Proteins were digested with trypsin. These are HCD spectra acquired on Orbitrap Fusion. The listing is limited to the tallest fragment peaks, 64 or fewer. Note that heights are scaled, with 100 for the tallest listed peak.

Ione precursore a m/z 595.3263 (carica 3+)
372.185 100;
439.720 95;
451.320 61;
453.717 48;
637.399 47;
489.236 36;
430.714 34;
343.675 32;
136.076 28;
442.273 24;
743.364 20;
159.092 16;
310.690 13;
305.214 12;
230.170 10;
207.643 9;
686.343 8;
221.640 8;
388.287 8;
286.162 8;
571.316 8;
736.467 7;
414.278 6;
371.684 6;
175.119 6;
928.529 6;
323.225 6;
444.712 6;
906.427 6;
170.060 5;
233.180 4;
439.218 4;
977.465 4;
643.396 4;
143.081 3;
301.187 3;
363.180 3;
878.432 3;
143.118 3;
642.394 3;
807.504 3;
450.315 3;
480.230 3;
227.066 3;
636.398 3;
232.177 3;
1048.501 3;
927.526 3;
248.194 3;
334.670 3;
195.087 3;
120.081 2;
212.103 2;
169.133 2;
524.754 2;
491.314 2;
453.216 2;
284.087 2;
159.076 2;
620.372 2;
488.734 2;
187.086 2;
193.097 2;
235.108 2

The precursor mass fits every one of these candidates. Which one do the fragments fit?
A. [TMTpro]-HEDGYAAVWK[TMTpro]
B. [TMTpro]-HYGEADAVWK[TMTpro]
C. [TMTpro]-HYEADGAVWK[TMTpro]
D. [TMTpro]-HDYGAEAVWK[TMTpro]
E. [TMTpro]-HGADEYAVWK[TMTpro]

[TMTpro]-HEDGYAAVWK[TMTpro], choice A.

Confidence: very strong
Fragment matches: 451.32 (y1) | 637.40 (y2) | 736.47 (y3) | 807.50 (y4) | 442.27 (b1) | 221.64 (b1++) | 571.32 (b2) | 286.16 (b2++) | 686.34 (b3) | 343.68 (b3++) | 743.36 (b4) | 372.19 (b4++) | 906.43 (b5) | 453.72 (b5++) | 977.47 (b6) | 489.24 (b6++) | 1048.50 (b7) | 524.75 (b7++) | 620.37 (y2-NH3) | 310.69 (y2-NH3++) | 334.67 (b3-H2O++) | 363.18 (b4-H2O++) | 444.71 (b5-H2O++) | 480.23 (b6-H2O++) | 414.28 (a1) | 878.43 (a5) | 143.08 (int. AA) | 235.11 (int. YA) | 136.08 (Imm-Y) | 159.09 (Imm-W) | 305.21 (cleaved tag)